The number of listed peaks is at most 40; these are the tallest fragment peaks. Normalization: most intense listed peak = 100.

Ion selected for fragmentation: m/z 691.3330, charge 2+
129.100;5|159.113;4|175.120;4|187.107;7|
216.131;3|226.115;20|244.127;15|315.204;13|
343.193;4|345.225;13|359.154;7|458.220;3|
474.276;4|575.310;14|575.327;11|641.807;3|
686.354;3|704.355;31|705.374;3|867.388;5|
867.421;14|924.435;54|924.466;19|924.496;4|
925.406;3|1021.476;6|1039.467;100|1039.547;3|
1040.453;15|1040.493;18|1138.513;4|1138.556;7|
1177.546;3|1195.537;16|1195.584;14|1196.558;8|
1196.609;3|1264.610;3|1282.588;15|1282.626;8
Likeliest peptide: VSGVDGYETEGIR 0.99
Molecular formula: C58H92N16O23
Monoisotopic mass: 1380.6521 Da
Error: -0.5 ppm
Explained intensity: 75%
Cleavages seen: 11 of 12
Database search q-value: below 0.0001
Protein match: DNA replication licensing factor MCM6 (MCM6, Q14566)
Residues: 270-282
Protein's organism: Homo sapiens
Neutral mass: 1380.651 Da
Identified fragments: a2 159.113 | y1 175.120 | b2 187.107 | a3 216.131 | b3-H2O 226.115 | b3 244.127 | a4 315.204 | b4 343.193 | y3 345.225 | internal SGVD 359.154 | b5 458.220 | y4 474.276 | y5 575.310 | y12²⁺ 641.807 | y6-H2O 686.354 | y6 704.355 | y7 867.421 | y8 924.435 | y9-H2O 1021.476 | y9 1039.467 | y10 1138.556 | y11-H2O 1177.546 | y11 1195.537 | y12 1282.588

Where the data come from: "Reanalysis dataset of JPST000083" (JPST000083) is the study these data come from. The sample is from Homo sapiens. iPSC protein digest analysed without prefractionation on a two-meter monolithic silica C18 capillary column coupled to a TripleTOF 5600; data searched with ProteinPilot, X!Tandem and Comet against UniProt/Swiss-Prot human. Conditions of this sample: strain: 414C2 induced pluripotent stem cell line; material: cells. Digest: trypsin. What were the spectra measured on? TripleTOF 5600.